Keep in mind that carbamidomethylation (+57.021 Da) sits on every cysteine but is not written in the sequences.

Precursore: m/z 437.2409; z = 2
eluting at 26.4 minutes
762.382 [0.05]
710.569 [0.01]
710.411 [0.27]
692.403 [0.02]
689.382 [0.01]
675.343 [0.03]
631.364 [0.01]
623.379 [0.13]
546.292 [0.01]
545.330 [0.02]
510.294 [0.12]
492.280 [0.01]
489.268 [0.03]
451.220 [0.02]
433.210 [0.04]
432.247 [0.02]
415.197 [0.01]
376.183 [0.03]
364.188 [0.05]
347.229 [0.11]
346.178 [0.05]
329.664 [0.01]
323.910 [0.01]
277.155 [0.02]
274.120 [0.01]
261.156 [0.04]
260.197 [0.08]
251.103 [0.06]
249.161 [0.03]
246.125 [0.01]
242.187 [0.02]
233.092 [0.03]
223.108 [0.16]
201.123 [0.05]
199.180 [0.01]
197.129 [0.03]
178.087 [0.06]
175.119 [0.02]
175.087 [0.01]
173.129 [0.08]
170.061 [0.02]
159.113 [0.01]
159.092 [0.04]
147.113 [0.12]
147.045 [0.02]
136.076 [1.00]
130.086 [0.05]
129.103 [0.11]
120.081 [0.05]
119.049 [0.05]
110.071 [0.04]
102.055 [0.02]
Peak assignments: 147.113 y1, 260.197 y2, 347.229 y3, 510.294 y4, 623.379 y5, 710.411 y6, 251.103 b2, 364.188 b3, 129.103 y1-H2O, 130.086 y1-NH3, 242.187 y2-H2O, 492.280 y4-H2O, 692.403 y6-H2O, 233.092 b2-H2O, 346.178 b3-H2O, 223.108 a2, 173.129 SL-CO internal, 201.123 SL internal, 249.161 LY-CO internal, 277.155 LY internal, 451.220 SLYS internal, 136.076 Imm-Y
Call: YSLYSLK
Probability correct: 99%
Modified residues: none | Elemental formula: C42H64N8O12 | Theoretical neutral mass: 872.4644 Da | Precursor error: +3.3 ppm | Matched intensity: 78% | Measured neutral mass: 872.467 Da | Order not shown by the fragments: none

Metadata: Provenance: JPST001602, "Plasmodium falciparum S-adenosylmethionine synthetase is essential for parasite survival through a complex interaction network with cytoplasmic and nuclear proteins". Proteins were subjected to digestion with trypsin. Fragmentation method: HCD.